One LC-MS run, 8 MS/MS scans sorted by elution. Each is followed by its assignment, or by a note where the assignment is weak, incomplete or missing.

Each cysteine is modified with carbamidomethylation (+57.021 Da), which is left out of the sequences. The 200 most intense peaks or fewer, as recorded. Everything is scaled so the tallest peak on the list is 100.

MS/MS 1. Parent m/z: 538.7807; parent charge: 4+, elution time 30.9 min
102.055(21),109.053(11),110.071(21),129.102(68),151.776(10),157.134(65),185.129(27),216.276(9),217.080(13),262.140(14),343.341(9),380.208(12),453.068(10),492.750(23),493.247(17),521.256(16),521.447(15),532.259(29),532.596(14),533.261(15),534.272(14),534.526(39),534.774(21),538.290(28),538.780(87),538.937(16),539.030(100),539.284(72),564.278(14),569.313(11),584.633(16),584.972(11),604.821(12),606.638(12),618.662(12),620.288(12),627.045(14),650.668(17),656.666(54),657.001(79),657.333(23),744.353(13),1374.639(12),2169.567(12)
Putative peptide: ALTDKDASAAAHKKPEGAQKD
How sure: 90%
Formula: C90H150N28O33
Precursor mass error: +0.8 ppm
Order not fixed by the main ion series: A1-L2, T3-A10, A11-K14, P15-Q19, K20-D21
Annotated peaks: 539.030 p++++ isotope, 538.780 p++++, 657.001 y19+++ isotope, 539.284 p++++ 2nd isotope, 157.134 a2, 656.666 y19+++, 534.526 p-NH3++++, 185.129 b2, 657.333 y19+++ 2nd isotope, 492.750 y19++++, 534.774 p-NH3++++ isotope, 110.071 Imm-H, 102.055 Imm-E, 262.140 y2, 744.353 y7, 604.821 y11++

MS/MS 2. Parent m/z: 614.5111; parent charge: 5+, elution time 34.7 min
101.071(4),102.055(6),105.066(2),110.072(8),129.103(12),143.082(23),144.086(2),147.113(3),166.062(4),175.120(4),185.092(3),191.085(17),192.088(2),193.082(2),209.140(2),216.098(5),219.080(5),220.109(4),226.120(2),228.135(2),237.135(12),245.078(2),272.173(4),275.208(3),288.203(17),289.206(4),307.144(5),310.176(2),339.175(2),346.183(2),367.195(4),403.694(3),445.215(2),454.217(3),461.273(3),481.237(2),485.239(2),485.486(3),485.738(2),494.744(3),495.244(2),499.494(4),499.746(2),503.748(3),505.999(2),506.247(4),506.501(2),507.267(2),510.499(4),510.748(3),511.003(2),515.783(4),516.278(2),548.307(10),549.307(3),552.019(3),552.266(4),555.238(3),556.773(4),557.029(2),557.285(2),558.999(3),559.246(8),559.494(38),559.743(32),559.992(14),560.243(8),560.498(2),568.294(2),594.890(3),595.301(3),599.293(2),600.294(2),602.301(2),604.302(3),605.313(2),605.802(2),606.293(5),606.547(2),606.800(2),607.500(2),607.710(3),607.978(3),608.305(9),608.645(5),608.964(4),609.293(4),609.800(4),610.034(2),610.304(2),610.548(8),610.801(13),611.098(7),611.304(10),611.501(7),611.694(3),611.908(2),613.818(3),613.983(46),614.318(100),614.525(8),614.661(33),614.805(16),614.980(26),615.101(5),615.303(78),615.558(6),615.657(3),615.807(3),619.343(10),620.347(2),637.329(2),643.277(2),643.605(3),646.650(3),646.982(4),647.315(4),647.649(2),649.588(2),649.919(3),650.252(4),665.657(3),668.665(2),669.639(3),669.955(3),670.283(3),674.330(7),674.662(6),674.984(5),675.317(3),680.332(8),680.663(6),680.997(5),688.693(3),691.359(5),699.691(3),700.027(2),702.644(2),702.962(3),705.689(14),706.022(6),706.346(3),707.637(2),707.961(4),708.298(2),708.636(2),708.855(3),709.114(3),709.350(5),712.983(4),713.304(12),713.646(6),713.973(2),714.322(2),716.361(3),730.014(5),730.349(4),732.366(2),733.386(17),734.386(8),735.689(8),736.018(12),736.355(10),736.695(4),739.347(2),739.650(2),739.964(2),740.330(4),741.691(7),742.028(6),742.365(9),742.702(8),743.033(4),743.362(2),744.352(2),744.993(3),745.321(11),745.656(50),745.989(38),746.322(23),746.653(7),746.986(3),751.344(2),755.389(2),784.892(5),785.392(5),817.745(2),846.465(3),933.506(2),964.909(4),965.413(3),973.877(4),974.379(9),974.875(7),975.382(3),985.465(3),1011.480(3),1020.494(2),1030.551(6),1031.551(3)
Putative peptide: VHTTTHETVVTTHNHNQTPSINASGEKK
How sure: 90%
Formula: C128H206N42O46
Precursor mass error: +3.9 ppm
Order not fixed by the main ion series: V1-H2, T3-H6, V10-Q17, G25-E26
Annotated peaks: 733.386 y7, 129.103 y1-H2O, 237.135 b2, 611.304 p-NH3^5 isotope, 548.307 y5, 619.343 y6, 742.365 b20+++ 2nd isotope, 110.072 Imm-H, 742.702 b20+++ 3rd isotope, 680.332 b18+++, 734.386 y7 isotope, 611.501 p-NH3^5 2nd isotope, 741.691 b20+++, 611.098 p-NH3^5, 742.028 b20+++ isotope, 102.055 Imm-E, 680.663 b18+++ isotope, 1030.551 y10, 216.098 int(ASG), 680.997 b18+++ 2nd isotope, 515.783 y10++, 646.982 b17+++ isotope, 367.195 y7++, 101.071 Imm-Q, 647.315 b17+++ 2nd isotope, 1031.551 y10 isotope, 454.217 b8++, 147.113 y1, 646.650 b17+++, 403.694 b7++, 716.361 y7-NH3, 461.273 y4, 275.208 y2, 503.748 b9++, 549.307 y5 isotope, 1011.480 b18-NH3++, 494.744 b9-H2O++, 846.465 y8, 507.267 y10-NH3++, 495.244 b9-H2O++ isotope, 339.175 b6++, 620.347 y6 isotope, 310.176 y6++, 445.215 b8-H2O++, 209.140 a2, 647.649 b17+++ 3rd isotope, 933.506 y9

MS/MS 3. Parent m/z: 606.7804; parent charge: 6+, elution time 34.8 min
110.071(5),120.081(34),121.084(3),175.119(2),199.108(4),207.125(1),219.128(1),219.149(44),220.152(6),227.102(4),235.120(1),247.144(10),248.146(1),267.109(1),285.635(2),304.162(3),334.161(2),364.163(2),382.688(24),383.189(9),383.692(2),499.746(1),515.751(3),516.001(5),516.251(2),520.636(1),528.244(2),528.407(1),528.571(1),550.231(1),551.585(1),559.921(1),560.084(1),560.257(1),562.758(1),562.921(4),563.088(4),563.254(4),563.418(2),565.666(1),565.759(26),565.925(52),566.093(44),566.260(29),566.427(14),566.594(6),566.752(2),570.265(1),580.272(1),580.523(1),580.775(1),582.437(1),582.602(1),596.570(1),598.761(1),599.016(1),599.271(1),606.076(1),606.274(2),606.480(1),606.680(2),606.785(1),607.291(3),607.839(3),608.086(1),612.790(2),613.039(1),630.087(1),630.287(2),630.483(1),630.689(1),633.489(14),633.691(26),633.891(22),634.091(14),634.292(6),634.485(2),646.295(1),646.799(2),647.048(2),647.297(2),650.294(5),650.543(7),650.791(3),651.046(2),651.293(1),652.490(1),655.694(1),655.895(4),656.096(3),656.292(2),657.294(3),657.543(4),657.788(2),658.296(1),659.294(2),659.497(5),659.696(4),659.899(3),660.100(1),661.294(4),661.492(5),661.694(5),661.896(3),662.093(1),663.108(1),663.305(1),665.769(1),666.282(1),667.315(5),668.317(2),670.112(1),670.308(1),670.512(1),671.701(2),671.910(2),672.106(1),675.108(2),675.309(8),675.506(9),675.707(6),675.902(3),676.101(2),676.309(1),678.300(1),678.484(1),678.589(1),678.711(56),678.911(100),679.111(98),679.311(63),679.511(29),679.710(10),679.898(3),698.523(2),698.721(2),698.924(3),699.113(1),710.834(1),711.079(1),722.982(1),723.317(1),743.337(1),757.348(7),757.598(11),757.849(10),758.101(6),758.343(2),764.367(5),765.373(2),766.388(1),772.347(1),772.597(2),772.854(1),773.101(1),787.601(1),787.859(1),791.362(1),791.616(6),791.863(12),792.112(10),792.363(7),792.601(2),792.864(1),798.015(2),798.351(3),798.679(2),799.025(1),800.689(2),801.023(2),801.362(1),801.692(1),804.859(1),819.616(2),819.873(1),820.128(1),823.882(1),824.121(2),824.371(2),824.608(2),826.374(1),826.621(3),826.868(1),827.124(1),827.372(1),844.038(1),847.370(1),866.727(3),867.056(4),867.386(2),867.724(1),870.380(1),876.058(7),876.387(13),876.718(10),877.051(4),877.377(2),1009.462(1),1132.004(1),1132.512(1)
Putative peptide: FVPEHGEQQHEEEEREREHPQPHPPHEER
How sure: 60%
Annotated peaks: 565.925 y27^6 isotope, 566.093 y27^6 2nd isotope, 219.149 a2, 120.081 Imm-F, 566.260 y27^6 3rd isotope, 565.759 y27^6, 382.688 y6++, 247.144 b2, 383.189 y6++ isotope, 220.152 a2 isotope, 110.071 Imm-H, 667.315 b6, 764.367 y6, 650.294 y5-NH3, 304.162 y2, 121.084 Imm-F isotope, 383.692 y6++ 2nd isotope, 334.161 b6++, 175.119 y1, 765.373 y6 isotope, 668.317 b6 isotope, 285.635 y4++, 248.146 b2 isotope, 570.265 y4, 499.746 y8++, 1009.462 y24+++

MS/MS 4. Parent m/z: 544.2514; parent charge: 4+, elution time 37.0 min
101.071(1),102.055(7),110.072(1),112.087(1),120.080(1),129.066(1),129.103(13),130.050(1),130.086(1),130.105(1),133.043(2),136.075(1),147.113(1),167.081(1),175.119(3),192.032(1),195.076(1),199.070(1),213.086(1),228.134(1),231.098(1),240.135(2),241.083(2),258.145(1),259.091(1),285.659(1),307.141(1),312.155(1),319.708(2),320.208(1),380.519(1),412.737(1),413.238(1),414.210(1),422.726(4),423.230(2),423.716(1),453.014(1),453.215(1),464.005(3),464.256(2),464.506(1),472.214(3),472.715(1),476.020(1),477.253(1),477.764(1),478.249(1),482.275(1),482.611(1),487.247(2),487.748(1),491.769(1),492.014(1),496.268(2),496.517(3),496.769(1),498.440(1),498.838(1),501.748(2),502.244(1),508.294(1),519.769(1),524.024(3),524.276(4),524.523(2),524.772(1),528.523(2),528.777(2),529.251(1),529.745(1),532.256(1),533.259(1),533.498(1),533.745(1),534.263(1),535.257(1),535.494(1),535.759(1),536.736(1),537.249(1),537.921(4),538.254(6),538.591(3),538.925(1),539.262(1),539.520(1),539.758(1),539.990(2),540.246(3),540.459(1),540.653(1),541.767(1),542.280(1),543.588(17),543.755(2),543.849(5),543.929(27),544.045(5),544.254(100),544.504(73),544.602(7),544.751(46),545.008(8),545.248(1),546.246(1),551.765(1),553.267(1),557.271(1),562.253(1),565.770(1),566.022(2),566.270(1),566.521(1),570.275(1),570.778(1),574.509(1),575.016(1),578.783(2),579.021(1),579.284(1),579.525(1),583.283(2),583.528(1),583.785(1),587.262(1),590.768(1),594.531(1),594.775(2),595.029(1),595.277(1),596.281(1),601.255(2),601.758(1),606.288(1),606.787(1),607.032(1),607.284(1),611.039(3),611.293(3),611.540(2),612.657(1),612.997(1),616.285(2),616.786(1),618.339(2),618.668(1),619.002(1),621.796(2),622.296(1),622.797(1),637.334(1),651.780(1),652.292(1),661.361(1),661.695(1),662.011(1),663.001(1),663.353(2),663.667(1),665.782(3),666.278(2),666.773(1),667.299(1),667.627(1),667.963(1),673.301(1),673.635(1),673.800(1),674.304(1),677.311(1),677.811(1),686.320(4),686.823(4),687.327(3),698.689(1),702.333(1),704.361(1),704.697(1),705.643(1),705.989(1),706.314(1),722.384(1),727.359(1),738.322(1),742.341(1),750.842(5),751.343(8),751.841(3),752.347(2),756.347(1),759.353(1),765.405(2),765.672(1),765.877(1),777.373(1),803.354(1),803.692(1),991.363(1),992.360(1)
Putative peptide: RRQEEEDEEEPTRWER
How sure: 90%
Formula: C88H136N30O35
Precursor mass error: -0.9 ppm
Order not fixed by the main ion series: R2-E4, P11-R13, W14-E15
Annotated peaks: 544.254 p++++, 544.504 p++++ isotope, 544.751 p++++ 2nd isotope, 102.055 Imm-E, 422.726 y6++, 665.782 b10++, 175.119 y1, 540.246 p-NH3++++ isotope, 472.214 b7++, 601.255 b9++, 539.990 p-NH3++++, 666.278 b10++ isotope, 487.247 y7++, 616.285 y9++, 423.230 y6++ isotope, 539.758 p-H2O++++, 667.299 b15+++, 487.748 y7++ isotope, 667.627 b15+++ isotope, 101.071 Imm-Q, 601.758 b9++ isotope, 673.800 y10++, 667.963 b15+++ 2nd isotope, 536.736 b8++, 551.765 y8++, 472.715 b7++ isotope, 562.253 b13+++, 616.786 y9++ isotope, 673.635 y15+++ isotope, 607.284 y9-H2O++, 674.304 y10++ isotope, 414.210 y6-NH3++, 738.322 y11++, 478.249 y7-H2O++, 673.301 y15+++, 285.659 b4++, 112.087 Imm-R-NH3

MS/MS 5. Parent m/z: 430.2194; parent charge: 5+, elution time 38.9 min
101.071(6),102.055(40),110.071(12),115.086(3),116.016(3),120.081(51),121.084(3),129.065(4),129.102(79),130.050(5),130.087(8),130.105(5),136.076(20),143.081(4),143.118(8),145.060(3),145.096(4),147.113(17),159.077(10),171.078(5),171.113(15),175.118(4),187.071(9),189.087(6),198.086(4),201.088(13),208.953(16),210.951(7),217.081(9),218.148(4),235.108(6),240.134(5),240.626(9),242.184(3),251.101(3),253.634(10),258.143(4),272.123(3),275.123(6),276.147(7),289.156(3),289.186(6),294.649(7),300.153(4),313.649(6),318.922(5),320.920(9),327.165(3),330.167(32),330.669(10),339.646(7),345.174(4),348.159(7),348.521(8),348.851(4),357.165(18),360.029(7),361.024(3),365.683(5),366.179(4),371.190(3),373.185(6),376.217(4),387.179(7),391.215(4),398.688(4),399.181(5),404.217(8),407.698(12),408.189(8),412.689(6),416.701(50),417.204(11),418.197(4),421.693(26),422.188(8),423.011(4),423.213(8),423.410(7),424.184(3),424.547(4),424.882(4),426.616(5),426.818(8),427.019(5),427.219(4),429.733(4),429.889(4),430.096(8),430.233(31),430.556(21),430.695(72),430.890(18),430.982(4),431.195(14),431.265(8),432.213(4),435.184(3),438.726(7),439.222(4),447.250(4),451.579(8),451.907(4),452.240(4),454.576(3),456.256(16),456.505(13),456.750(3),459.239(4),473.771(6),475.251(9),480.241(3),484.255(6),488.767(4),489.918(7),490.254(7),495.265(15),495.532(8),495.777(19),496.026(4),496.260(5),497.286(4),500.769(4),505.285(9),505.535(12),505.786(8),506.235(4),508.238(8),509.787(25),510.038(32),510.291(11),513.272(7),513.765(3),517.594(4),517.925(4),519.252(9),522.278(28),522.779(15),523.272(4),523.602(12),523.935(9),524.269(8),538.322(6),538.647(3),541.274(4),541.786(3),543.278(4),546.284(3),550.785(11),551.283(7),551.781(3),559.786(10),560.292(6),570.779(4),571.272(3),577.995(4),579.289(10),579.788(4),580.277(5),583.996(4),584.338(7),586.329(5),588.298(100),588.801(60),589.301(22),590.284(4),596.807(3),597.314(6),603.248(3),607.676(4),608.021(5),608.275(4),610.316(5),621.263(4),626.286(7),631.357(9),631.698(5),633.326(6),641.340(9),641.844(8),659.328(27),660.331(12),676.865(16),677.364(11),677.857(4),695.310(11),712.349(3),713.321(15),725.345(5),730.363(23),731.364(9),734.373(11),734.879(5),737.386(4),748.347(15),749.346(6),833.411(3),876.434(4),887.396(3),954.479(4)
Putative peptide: TKDYATDAAQKTKDYATQK
How sure: 99%
Formula: C92H147N25O34
Precursor mass error: +3.0 ppm
Order not fixed by the main ion series: T1-D3, T17-Q18
Annotated peaks: 129.102 y1-H2O, 136.076 Imm-Y, 147.113 y1, 676.865 y12++, 523.602 y14+++, 677.364 y12++ isotope, 734.373 y13++, 523.935 y14+++ isotope, 641.340 y11++, 404.217 y10+++, 130.087 y1-NH3, 524.269 y14+++ 2nd isotope, 426.818 p-NH3^5, 451.579 y12+++, 508.238 b4, 641.844 y11++ isotope, 490.254 y13+++ isotope, 489.918 y13+++, 597.314 y10-NH3++, 101.071 Imm-Q, 734.879 y13++ isotope, 725.345 y6, 426.616 p-H2O^5, 610.316 y5, 427.019 p-NH3^5 isotope, 130.105 y1-H2O isotope, 258.143 y2-NH3, 376.217 y3, 427.219 y7++, 447.250 y4, 432.213 b12+++, 345.174 b3, 954.479 y8, 480.241 a4, 541.786 y9++, 327.165 b3-H2O
Apparently also in the isolation window: LGELKDSAADAAK, 3+, precursor 430.23. Ions: 171.113 b2, 218.148 y2, 289.186 y3, 300.153 b3, 475.251 y5, 546.284 y6, 748.347 y8, 876.434 y9

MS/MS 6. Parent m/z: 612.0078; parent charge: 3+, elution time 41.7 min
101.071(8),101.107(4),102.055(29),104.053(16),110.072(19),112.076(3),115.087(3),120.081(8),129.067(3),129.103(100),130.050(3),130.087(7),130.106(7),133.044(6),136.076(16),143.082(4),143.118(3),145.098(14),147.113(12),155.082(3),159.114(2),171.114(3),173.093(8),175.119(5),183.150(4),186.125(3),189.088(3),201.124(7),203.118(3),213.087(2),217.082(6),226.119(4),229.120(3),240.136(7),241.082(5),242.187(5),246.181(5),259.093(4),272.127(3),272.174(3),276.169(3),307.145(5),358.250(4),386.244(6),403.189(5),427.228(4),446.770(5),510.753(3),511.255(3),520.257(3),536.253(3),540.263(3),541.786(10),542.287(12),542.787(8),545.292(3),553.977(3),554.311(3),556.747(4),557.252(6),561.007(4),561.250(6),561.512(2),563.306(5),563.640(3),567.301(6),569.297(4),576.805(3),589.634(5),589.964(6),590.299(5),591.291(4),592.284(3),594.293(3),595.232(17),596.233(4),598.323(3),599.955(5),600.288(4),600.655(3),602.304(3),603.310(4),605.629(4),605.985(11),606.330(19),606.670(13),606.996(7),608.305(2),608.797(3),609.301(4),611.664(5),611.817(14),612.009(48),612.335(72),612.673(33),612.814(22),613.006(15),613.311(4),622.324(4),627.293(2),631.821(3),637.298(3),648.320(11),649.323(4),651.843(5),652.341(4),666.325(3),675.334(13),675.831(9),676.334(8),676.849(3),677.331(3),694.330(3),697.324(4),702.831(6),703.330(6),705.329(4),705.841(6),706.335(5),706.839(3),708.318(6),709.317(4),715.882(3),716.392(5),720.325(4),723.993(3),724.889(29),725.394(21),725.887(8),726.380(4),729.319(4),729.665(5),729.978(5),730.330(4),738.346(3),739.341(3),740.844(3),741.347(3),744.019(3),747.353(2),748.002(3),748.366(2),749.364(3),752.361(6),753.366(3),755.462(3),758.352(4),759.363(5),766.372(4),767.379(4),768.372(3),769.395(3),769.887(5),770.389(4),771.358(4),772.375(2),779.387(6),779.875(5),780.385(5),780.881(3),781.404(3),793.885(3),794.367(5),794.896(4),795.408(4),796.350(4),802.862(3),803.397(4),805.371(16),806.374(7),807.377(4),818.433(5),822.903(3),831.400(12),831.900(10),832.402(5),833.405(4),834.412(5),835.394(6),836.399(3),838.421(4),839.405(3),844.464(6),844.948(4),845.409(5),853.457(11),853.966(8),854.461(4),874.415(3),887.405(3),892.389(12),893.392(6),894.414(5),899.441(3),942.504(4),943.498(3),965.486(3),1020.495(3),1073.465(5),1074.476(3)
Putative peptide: KGSIPGVTSDHMKLHVK
How sure: 90%
Formula: C80H136N24O23S
Precursor mass error: +4.6 ppm
Order not fixed by the main ion series: S3-I4, P5-V7, T8-D10, M12-L14
Annotated peaks: 129.103 y1-H2O, 612.009 p+++, 724.889 y13++, 725.394 y13++ isotope, 110.072 Imm-H, 606.330 p-NH3+++, 104.053 Imm-M, 606.670 p-NH3+++ isotope, 147.113 y1, 853.457 y16++, 853.966 y16++ isotope, 130.087 y1-NH3, 130.106 y1-H2O isotope, 386.244 b4, 844.464 b16++, 246.181 y2, 446.770 y7++, 854.461 y16++ 2nd isotope, 726.380 b14++, 942.504 b10, 101.107 a1, 844.948 y16-NH3++, 598.323 y10++, 186.125 b2, 715.882 y13-H2O++, 755.462 y6

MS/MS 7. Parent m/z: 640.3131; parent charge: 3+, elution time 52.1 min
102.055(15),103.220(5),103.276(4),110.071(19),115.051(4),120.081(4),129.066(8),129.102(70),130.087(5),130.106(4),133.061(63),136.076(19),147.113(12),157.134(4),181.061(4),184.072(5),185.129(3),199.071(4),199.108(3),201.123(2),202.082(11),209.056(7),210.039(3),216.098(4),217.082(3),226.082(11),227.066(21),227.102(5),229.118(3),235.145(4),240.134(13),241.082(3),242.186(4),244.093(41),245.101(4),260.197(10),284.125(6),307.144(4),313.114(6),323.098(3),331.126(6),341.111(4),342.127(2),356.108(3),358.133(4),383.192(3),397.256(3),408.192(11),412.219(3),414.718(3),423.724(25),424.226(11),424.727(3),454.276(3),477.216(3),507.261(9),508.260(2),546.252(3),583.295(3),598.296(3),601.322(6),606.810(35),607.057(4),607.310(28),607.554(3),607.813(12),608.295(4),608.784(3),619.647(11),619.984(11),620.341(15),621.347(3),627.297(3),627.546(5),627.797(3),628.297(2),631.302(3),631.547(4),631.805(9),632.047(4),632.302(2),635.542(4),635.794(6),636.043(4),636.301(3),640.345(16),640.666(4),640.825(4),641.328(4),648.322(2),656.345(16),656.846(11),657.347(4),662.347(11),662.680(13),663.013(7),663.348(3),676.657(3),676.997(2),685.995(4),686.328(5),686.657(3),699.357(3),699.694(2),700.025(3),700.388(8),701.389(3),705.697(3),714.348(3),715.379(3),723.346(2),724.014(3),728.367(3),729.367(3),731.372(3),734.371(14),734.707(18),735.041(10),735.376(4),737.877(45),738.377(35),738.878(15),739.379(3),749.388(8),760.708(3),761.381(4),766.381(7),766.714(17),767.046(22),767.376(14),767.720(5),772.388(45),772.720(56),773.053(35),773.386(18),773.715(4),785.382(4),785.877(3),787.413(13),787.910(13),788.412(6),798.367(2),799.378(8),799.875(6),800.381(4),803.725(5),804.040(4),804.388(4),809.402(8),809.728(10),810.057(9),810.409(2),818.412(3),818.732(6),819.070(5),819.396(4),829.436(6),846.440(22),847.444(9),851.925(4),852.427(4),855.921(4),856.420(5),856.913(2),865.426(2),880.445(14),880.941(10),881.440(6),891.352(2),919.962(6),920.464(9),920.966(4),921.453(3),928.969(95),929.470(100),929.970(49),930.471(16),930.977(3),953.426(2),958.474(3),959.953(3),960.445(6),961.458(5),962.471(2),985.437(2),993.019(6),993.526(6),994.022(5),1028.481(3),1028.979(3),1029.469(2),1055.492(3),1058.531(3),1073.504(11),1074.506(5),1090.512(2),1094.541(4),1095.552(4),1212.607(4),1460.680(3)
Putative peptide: LKETEVEEDPELVTCK
How sure: 90%
Formula: C81H135N19O32S
Precursor mass error: -3.5 ppm
Order not fixed by the main ion series: L1-K2, E3-E5
Annotated peaks: 129.102 y1-H2O, 423.724 y7++, 846.440 y7, 102.055 Imm-E, 620.341 y5, 147.113 y1, 424.226 y7++ isotope, 1073.504 b9, 408.192 y3, 507.261 y4, 847.444 y7 isotope, 700.388 b6, 749.388 y6, 601.322 b5, 829.436 b7, 1074.506 b9 isotope, 130.087 y1-NH3, 242.186 b2, 130.106 y1-H2O isotope, 307.144 y2, 701.389 b6 isotope, 621.347 y5 isotope, 958.474 b8, 414.718 y7-H2O++, 424.727 y7++ 2nd isotope, 1055.492 b9-H2O, 731.372 y6-H2O, 1090.512 y9, 508.260 y4 isotope

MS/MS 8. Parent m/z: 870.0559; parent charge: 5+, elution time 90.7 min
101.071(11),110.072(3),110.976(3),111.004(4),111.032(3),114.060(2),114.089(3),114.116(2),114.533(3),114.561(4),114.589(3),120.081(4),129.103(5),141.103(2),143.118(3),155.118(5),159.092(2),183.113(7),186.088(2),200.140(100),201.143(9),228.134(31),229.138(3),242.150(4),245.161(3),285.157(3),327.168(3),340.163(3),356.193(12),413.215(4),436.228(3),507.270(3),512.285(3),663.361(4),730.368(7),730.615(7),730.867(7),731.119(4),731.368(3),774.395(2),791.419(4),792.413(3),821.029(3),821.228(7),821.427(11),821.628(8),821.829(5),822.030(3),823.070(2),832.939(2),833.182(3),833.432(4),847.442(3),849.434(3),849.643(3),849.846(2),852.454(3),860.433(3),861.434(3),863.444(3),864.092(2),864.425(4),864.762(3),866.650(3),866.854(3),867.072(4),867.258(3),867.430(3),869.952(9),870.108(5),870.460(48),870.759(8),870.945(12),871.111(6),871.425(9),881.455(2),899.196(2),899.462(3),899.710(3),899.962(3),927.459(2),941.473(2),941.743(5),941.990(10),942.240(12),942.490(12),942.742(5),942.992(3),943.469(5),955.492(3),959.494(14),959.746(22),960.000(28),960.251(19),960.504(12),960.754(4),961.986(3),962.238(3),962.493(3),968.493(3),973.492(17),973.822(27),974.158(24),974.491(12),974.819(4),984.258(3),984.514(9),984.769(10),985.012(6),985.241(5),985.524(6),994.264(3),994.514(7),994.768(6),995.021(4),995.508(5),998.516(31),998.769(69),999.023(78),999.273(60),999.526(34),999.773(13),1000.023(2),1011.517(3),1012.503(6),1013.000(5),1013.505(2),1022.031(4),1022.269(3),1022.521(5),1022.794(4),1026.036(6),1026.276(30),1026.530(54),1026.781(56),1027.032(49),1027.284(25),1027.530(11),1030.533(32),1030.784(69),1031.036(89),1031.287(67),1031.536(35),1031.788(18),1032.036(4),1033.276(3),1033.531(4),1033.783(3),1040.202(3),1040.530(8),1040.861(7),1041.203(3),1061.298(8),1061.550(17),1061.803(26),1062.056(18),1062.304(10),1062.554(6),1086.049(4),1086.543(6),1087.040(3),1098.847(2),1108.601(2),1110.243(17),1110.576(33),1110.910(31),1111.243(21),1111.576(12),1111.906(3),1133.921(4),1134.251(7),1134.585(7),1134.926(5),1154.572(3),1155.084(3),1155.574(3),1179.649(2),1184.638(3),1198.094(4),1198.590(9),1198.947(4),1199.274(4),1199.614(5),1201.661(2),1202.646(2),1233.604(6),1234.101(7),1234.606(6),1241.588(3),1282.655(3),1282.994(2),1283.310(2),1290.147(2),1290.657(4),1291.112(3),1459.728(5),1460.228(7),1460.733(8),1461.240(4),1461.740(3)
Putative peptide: NIQGVAGLGHAPISLPNQLASHFGLQHQFTTCLSRYPTSK
How sure: 90%
Formula: C193H301N57O56S
Precursor mass error: +5.8 ppm
Order not fixed by the main ion series: N1-I2, A6-L8, G9-H10, P12-I13, S14-L15, P16-Q18, G24-L25, Q26-Q28, F29-K40
Annotated peaks: 200.140 a2, 1110.576 y29+++ isotope, 228.134 b2, 1110.910 y29+++ 2nd isotope, 973.822 y25+++ isotope, 974.158 y25+++ 2nd isotope, 1111.243 y29+++ 3rd isotope, 1110.243 y29+++, 973.492 y25+++, 974.491 y25+++ 3rd isotope, 356.193 b3, 821.427 y7-NH3, 101.071 Imm-Q, 201.143 a2 isotope, 1198.590 y32+++, 1040.530 y27+++ isotope, 1460.733 y25++ 2nd isotope, 1234.101 y21++ isotope, 1460.228 y25++ isotope, 730.867 y12++, 1134.251 y30+++ isotope, 1040.861 y27+++ 2nd isotope, 1134.585 y30+++ 2nd isotope, 1086.543 y18++ isotope, 1233.604 y21++, 1234.606 y21++ 2nd isotope, 1012.503 y17++, 1459.728 y25++, 1134.926 y30+++ 3rd isotope, 1013.000 y17++ isotope, 129.103 y1-H2O, 413.215 b4, 1086.049 y18++, 1133.921 y30+++, 1198.094 y20++, 1461.240 y25++ 3rd isotope, 1290.657 y22++ isotope, 242.150 int(AGL), 120.081 Imm-F, 866.854 p-NH3^5 isotope, 507.270 int(LQHQ), 340.163 int(PNQ), 229.138 b2 isotope, 860.433 y22+++, 1155.084 y19++ isotope, 1154.572 y19++, 731.368 y12++ isotope, 1087.040 y18++ 2nd isotope, 110.072 Imm-H, 1041.203 y27+++ 3rd isotope, 866.650 p-NH3^5, 285.157 int(QGV), 512.285 b5, 1040.202 y27+++, 159.092 y3-H2O++, 927.459 y15++, 1013.505 y17++ 2nd isotope, 1290.147 y22++

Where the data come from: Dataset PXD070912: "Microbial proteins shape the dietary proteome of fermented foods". Recorded for this sample: material: tempeh; extract: SDS lysate, S-Trap tryptic peptides. Proteolytic enzyme: trypsin. Fragmentation: HCD; instrument: Orbitrap Exploris 480.